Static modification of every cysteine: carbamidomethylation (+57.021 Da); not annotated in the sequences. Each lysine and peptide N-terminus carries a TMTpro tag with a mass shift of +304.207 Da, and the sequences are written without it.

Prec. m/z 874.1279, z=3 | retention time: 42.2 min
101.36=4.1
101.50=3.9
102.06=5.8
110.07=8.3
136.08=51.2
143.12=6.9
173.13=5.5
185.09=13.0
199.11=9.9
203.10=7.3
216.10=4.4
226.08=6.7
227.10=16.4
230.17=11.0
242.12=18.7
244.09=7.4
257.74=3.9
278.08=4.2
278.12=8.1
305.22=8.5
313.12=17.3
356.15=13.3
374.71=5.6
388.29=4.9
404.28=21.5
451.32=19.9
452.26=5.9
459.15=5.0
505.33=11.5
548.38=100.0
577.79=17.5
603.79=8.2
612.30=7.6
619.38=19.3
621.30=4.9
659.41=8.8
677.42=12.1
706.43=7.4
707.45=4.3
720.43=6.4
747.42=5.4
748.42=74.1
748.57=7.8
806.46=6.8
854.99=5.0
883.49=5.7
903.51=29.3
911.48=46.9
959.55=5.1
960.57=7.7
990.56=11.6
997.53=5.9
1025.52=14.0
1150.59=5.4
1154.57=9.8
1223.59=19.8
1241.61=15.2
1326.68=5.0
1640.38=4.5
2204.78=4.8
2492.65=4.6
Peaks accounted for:
451.32,y1 +K
548.38,y2 +P
677.42,y3 +E
806.46,y4 +E
903.51,y5 +P
452.26,y5++
404.28,b1 +V
505.33,b2 +T
619.38,b3 +N
748.42,b4 +E
911.48,b5 +Y
1025.52,b6 +N
1154.57,b7 +E
1241.61,b8 +S
659.41,y3-H2O
1223.59,b8-H2O
883.49,a5
997.53,a6
185.09,internal SP
199.11,internal PE-CO
216.10,internal TN
226.08,internal NE-H2O
227.10,internal PE
244.09,internal NE
278.12,internal YN
356.15,internal PEE
102.06,Imm-E
136.08,Imm-Y
305.22,cleaved tag
Proposed sequence: VTNEYNESLLYSPEEPK (99%)
PTMs: only the fixed ones
Formula: C105[13C]14H184N22[15N]4O39
Calculated monoisotopic mass: 2619.3565 Da
Neutral mass: 2619.362 Da

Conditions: Species sampled: Mus musculus. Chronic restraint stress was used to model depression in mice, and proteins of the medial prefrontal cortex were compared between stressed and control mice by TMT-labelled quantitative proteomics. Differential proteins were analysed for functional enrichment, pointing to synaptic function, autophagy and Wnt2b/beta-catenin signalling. The sample was digested using trypsin. What were the spectra measured on? Orbitrap Fusion Lumos.